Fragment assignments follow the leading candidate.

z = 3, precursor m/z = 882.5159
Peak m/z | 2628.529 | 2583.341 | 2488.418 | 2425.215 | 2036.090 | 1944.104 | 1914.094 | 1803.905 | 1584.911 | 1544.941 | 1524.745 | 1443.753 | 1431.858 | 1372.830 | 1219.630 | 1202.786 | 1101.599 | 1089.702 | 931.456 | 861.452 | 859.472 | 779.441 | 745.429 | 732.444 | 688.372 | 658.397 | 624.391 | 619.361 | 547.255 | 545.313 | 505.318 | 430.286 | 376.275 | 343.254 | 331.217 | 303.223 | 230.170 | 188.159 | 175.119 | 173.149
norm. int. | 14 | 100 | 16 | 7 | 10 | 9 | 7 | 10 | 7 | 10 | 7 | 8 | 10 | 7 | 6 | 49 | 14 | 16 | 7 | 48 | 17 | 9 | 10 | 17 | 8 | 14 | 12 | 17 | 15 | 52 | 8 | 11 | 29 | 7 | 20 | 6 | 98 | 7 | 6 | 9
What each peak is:
* 376.28 = y1+
* 505.32 = y2+
* 619.36 = y3+
* 732.44 = y4+
* 1089.70 = y5+
* 1202.79 = y6+
* 1431.86 = y8+
* 1544.94 = y9+
* 331.22 = b1+
* 430.29 = b2+
* 545.31 = b3+
* 658.40 = b4+
* 745.43 = b5+
* 859.47 = b6+
* 1101.60 = b8+
* 1443.75 = b11+
* 1914.09 = b13+
* 303.22 = a1+
* 230.17 = intact tag
Best hit: [TMT6plex]-TVDLSNLEINDIK[TMT6plex]LNEK[TMT6plex], 0.99
Formula: C108[13C]12H204N25[15N]3O37 | Precursor mass error: +0.1 ppm | Matched intensity: 56% | Backbone bonds with an ion: 14 of 16 | Precursor neutral mass: 2644.526 Da | Residues the ladder does not order: L7-E8, N10-D11

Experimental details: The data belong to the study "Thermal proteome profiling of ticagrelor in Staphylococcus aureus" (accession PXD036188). The sample was taken from Staphylococcus aureus. Sample details: tmt mix: ticagrelor doses and temperatures (2D thermal proteome profiling). For digestion, trypsin was used. The mass spectrometer used for acquisition was Q Exactive.